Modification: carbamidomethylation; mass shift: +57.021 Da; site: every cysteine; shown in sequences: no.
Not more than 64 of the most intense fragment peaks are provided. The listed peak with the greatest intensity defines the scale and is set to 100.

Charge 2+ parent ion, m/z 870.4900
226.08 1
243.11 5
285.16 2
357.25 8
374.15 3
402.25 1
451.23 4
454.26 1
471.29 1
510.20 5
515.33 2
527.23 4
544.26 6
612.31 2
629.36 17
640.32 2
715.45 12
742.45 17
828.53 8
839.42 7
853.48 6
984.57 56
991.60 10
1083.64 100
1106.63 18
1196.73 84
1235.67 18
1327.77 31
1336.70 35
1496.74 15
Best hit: GLNQMIVIELGTNPLK - 0.99
Formula: C77H134N20O23S
Intensity explained: 71%
Bond coverage: 9 of 15
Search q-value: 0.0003
Protein match: Decorin (DCN, P07585)
Position in protein: 172-187
Observed mass: 1738.965 Da
Peptide ends: one end was not made by the enzyme
Residues whose order the peaks leave open: G1-N3, I8-E9, G11-T12, P14-K16
Explained peaks: 243.11: int(NQ) | 285.16: b3 | 357.25: y3 | 374.15: int(NQM) | 454.26: y4-NH3 | 471.29: y4 | 527.23: b5-NH3 | 544.26: b5 | 629.36: y6 | 640.32: b6-NH3 | 742.45: y7 | 853.48: y8-H2O | 984.57: y9 | 1083.64: y10 | 1196.73: y11 | 1327.77: y12

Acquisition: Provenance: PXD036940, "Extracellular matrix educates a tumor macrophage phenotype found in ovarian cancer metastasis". The biological material was derived from Homo sapiens. The proteins were cleaved with trypsin. The data come from Q Exactive.